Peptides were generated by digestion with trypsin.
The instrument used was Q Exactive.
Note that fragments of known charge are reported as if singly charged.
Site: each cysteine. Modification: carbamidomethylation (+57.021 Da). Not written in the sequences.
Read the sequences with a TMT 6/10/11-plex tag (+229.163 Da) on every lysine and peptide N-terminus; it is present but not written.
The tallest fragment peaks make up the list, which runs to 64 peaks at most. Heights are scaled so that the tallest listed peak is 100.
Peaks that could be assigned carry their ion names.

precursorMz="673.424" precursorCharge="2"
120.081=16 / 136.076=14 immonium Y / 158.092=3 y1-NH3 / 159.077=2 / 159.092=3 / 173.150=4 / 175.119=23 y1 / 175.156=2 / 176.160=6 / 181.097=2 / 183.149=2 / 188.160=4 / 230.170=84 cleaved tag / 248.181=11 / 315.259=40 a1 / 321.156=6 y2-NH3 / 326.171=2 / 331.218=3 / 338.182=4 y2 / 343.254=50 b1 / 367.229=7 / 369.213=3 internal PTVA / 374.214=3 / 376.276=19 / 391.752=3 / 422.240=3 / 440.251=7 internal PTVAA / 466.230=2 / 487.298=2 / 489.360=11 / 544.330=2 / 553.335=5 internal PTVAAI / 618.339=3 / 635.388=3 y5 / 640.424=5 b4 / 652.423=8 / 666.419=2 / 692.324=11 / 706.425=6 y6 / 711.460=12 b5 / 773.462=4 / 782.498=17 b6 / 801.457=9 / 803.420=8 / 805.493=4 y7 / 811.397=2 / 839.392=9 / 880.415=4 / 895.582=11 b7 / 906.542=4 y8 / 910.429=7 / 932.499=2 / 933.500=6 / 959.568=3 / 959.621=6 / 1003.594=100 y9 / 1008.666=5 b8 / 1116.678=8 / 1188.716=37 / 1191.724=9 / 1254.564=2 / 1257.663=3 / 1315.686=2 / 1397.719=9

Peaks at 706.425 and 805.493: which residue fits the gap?
Delta = 99.068; match: valine (V) (residue mass 99.068).

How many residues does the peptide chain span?
Residue count: 10.

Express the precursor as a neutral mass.
1344.833 Da, calculated as (m/z − 1.00728) × 2.

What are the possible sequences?
LPTVAAIIYR
Est. probability: 0.99

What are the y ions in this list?
y1, y2, y5, y6, y7, y8 and y9.